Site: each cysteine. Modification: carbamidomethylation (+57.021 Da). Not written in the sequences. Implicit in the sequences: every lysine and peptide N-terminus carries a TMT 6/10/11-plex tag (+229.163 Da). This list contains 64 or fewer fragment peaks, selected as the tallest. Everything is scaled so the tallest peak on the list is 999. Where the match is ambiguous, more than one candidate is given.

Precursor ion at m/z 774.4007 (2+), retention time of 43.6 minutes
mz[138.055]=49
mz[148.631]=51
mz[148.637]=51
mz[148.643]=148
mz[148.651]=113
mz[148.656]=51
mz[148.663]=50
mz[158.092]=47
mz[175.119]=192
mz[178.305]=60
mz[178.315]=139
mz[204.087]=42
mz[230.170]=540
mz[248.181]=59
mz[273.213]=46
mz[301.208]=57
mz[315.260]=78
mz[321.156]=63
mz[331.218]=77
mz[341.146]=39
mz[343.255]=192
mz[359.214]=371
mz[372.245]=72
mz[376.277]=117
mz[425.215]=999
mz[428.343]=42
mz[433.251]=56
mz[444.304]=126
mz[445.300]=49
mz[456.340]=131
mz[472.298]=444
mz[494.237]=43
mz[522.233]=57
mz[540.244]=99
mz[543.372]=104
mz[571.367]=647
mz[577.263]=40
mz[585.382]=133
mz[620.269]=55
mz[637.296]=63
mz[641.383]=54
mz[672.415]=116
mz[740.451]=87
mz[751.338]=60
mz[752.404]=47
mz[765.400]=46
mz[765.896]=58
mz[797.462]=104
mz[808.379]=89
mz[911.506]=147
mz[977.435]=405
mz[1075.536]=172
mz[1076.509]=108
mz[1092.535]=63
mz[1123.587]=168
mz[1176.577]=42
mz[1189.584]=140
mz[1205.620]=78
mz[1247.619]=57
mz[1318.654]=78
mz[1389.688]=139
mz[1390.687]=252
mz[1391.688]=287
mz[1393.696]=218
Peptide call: EIVPENPN(+0.98)SYR
Assignment confidence: very strong
Other candidates: none
PTMs: deamidation on N8
Error: +2.5 ppm
Backbone bonds with an ion: 8 of 10
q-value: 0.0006
Ion assignments: 158.092 -> y1-NH3; 175.119 -> y1; 230.170 -> cleaved tag; 321.156 -> y2-NH3; 331.218 -> a1; 341.146 -> PEN internal; 359.214 -> b1; 425.215 -> y3; 444.304 -> a2; 472.298 -> b2; 522.233 -> y4-H2O; 540.244 -> y4; 543.372 -> a3; 571.367 -> b3; 620.269 -> y5-NH3; 637.296 -> y5; 751.338 -> y6; 765.400 -> prec-H2O(2+); 765.896 -> prec-H2O(2+) 13C; 797.462 -> b5; 911.506 -> b6; 977.435 -> y8; 1076.509 -> y9; 1123.587 -> b8; 1189.584 -> y10

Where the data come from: Sample from Arabidopsis thaliana. Seedlings lysed in urea/SDS buffer, FASP digestion, TMT6 labelling, offline pre-fractionation on Ultimate 3000, nano-LC-MS/MS on Orbitrap Fusion Lumos with EASY-nLC; Proteome Discoverer 2.1 and Scaffold Q+. Sample details: strain: Col-4; material: seedlings; genotype: wild type; medium: half-strength Murashige and Skoog, 1% sucrose, agar; fraction: 5. Enzymatic digestion was performed using trypsin. Precursors were fragmented using HCD; instrument: Orbitrap Fusion Lumos.